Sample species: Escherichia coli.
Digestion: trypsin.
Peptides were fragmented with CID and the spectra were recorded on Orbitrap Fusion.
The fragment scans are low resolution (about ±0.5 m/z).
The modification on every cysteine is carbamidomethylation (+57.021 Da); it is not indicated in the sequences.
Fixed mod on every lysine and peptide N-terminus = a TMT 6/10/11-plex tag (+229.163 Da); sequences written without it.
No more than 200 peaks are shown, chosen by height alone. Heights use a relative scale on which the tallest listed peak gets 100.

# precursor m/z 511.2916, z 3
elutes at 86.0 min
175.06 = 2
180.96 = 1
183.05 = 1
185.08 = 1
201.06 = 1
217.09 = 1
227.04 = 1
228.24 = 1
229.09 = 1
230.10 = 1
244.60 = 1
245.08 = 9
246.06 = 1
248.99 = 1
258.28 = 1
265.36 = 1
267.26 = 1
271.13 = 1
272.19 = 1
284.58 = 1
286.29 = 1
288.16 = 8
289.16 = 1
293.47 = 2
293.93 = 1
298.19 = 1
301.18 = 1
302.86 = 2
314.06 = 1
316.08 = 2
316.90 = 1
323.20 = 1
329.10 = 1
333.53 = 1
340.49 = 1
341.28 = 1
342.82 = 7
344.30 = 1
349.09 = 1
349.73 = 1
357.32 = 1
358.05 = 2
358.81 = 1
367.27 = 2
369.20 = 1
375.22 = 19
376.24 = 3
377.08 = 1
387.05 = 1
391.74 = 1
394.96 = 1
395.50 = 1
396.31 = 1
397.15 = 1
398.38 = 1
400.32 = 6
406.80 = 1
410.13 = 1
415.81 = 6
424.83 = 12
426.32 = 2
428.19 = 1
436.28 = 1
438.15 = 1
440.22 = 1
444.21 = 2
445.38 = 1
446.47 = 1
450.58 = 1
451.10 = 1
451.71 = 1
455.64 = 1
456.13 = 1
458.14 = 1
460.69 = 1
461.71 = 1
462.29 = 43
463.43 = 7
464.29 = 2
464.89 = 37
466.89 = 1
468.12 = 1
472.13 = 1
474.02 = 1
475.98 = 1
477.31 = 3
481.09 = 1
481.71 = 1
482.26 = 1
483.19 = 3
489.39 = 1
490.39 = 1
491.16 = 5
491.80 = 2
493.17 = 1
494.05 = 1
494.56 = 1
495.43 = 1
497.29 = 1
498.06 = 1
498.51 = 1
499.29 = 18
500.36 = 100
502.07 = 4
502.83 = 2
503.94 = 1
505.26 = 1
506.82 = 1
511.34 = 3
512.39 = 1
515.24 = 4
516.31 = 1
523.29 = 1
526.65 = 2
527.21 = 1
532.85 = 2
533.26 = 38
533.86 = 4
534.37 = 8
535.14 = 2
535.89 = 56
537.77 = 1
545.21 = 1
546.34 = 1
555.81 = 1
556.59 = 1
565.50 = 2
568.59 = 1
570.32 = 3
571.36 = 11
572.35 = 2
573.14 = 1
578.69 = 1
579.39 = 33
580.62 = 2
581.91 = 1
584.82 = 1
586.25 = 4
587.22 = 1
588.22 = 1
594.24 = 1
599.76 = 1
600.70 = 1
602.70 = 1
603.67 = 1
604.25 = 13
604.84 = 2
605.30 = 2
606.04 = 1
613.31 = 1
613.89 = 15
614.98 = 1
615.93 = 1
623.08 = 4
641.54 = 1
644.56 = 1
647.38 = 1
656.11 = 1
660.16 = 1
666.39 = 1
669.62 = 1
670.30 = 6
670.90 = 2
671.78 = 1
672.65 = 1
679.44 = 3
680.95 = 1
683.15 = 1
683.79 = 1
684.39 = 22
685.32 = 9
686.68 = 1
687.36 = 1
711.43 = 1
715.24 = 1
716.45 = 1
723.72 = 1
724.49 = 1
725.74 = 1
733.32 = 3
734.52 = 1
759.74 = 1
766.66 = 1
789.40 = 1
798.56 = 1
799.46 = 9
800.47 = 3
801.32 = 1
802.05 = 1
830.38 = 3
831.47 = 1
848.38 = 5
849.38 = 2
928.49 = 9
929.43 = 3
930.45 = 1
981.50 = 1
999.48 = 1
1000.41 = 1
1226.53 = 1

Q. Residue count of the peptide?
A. 12 amino acid residues.

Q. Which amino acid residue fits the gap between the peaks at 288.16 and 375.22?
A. Subtraction gives 87.06, which matches the residue mass of serine (S) (87.03).

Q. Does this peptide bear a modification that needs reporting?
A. No modification to report.

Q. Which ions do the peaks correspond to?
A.
  175.06 y1
  288.16 y2
  375.22 y3
  462.29 y4
  533.26 y5
  604.25 y6
  733.32 y7
  848.38 y8
  424.83 y8^2
  571.36 b3
  684.39 b4
  799.46 b5
  928.49 b6
  464.89 b6^2
  500.36 b7^2
  535.89 b8^2
  579.39 b9^2
  679.44 b11^2
  515.24 y5-H2O
  830.38 y8-H2O
  415.81 y8-H2O^2
  570.32 b9-H2O^2
  613.89 b10-H2O^2
  670.30 b11-H2O^2
  376.24 y3 13C
  463.43 y4 13C
  516.31 y5-H2O 13C
  572.35 b3 13C
  685.32 b4 13C
  800.47 b5 13C
  831.47 y8-H2O 13C
  849.38 y8 13C
  929.43 b6 13C

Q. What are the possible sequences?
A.
#1 IDLIDEAASSIR	99%

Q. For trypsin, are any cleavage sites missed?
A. Zero.

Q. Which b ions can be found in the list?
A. b3, b4, b5, b6, b7, b8, b9 and b11.

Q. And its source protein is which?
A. Chaperone protein ClpB (clpB, P63285), residues 391 to 402.